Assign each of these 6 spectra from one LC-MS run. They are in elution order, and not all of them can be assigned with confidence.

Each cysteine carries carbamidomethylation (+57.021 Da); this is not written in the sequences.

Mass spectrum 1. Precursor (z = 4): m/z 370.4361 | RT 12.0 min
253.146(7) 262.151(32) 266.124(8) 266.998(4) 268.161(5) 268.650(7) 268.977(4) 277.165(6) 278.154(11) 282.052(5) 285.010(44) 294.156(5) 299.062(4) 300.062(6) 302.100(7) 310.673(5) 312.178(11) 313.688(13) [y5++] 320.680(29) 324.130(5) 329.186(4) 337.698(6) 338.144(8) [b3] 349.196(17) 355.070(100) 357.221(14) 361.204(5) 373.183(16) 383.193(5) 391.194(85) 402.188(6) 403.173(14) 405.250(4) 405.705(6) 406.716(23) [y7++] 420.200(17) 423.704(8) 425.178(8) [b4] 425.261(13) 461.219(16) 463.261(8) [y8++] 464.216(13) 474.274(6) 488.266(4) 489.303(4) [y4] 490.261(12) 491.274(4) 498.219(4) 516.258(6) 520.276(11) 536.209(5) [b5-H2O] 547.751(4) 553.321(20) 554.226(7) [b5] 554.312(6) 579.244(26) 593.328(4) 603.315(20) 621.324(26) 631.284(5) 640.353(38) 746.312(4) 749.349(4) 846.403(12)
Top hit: AHESELDAHLQTK, 0.75 or none of these, 0.25

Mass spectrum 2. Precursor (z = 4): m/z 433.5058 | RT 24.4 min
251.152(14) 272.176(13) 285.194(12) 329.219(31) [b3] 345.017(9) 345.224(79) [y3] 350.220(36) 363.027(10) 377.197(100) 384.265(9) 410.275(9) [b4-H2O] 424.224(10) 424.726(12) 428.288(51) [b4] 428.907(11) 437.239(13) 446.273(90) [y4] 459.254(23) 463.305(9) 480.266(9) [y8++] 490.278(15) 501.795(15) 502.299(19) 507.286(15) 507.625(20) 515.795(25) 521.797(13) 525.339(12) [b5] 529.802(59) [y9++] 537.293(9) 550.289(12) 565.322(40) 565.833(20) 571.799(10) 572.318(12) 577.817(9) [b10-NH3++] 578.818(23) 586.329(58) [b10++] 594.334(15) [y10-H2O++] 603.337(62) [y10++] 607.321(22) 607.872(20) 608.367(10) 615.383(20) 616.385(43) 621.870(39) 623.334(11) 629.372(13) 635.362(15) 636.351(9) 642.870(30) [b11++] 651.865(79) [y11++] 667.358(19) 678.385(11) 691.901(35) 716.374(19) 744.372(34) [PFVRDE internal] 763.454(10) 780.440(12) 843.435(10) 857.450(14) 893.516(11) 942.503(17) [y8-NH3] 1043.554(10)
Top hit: KTVVPFVRDEITIGR at M+1, 0.99
Calculated mass: 1728.9887 Da
Protein: FHA domain/tetratricopeptide repeat protein (MXAN_5591, Q1D0U3)

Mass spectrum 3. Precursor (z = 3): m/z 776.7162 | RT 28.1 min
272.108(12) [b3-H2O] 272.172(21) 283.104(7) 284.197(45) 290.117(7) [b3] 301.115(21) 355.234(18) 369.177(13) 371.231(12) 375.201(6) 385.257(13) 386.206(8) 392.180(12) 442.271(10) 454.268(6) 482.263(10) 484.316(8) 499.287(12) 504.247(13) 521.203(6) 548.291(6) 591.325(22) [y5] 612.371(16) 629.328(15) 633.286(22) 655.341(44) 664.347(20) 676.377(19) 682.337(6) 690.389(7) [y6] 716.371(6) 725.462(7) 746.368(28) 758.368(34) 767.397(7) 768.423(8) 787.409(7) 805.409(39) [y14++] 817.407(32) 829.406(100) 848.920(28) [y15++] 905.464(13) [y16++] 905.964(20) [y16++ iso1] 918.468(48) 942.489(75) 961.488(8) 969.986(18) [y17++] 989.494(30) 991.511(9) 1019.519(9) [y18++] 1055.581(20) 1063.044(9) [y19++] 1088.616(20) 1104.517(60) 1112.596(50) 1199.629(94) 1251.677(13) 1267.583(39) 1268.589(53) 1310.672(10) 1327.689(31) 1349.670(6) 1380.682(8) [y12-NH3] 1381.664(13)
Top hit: MASVELSPDEAQHELVPYVGR at M+1, 0.90
Calculated mass: 2326.1263 Da
Protein: Polyketide synthase (MXAN_4527, Q1D3S8)

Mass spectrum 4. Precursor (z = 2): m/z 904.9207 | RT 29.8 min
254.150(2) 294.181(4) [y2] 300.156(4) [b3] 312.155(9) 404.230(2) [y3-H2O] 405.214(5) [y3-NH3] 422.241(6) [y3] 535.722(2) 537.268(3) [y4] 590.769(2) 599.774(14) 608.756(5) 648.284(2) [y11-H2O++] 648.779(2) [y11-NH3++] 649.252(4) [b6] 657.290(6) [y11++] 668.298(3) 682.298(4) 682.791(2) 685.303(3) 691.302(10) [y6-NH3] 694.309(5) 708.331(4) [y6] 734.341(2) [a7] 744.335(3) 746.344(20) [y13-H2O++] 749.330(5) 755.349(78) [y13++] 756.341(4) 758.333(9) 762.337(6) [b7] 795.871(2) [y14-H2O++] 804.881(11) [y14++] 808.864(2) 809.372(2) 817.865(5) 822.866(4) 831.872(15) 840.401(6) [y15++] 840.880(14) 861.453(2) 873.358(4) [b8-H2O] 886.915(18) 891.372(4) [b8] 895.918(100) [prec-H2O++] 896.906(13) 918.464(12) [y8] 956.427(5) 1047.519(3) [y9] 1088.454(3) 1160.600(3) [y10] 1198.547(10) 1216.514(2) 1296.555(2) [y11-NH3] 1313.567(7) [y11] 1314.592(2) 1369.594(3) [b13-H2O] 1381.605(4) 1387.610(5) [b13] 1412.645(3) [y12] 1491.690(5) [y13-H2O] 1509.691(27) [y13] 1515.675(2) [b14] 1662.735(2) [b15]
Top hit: EAVPVDLEPLGNDQFK and a calcium ion in place of two protons (+37.947 Da), position not fixed by the fragments, 0.90
Protein: Biotin/lipoic acid binding domain protein (MXAN_1110, Q1DDA3)

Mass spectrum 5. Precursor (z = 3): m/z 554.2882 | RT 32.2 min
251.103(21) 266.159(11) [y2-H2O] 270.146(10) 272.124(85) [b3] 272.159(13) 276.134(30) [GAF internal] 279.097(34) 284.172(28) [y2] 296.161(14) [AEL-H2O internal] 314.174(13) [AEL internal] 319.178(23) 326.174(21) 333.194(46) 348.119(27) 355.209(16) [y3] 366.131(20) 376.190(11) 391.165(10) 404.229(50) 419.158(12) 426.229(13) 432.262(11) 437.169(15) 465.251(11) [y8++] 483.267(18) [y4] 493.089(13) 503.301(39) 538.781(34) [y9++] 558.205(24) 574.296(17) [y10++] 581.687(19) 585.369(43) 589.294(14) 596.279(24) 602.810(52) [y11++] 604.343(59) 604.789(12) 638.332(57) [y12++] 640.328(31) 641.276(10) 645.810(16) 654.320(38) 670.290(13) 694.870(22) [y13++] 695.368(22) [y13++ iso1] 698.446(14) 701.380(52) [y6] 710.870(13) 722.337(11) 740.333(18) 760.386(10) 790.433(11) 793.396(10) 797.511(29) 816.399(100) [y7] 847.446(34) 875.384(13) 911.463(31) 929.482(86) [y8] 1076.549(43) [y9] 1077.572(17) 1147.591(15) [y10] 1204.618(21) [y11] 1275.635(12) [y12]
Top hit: AAELAGAFLDFAQAHK at M+1, 0.99
Calculated mass: 1658.8417 Da
Protein: Argininosuccinate lyase (argH, Q1D262)

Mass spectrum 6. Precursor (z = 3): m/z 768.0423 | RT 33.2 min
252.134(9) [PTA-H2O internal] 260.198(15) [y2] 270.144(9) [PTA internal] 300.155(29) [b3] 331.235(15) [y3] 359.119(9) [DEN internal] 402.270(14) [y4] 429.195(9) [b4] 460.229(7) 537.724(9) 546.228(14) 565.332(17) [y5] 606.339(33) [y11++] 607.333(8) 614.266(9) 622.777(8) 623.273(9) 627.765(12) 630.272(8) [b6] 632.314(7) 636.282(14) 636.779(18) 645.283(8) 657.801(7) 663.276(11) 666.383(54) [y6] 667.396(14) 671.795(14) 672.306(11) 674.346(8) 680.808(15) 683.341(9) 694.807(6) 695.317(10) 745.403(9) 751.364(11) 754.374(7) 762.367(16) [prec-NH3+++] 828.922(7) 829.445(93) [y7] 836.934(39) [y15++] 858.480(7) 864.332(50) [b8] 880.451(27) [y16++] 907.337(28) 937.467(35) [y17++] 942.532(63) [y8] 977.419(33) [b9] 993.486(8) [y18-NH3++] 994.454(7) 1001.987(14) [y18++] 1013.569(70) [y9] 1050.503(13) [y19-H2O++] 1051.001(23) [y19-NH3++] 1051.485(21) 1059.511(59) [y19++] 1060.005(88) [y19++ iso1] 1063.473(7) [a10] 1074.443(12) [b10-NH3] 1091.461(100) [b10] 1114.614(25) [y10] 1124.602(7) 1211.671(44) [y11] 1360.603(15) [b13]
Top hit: ALDENSPDINPTALYTYAAIK + a sodium ion in place of a proton (+21.982 Da) (site open), 0.90
Protein: Myo-inositol-1-phosphate synthase (MXAN_0452, Q1DF51)

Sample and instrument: Sample organism: Myxococcus xanthus DK 1622. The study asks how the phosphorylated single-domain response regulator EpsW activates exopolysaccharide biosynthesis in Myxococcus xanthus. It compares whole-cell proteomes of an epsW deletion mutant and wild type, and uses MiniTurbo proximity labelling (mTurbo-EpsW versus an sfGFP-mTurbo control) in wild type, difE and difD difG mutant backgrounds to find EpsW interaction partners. The peptides come from proteins digested with trypsin. Spectra from Orbitrap Exploris 480, fragmentation method HCD.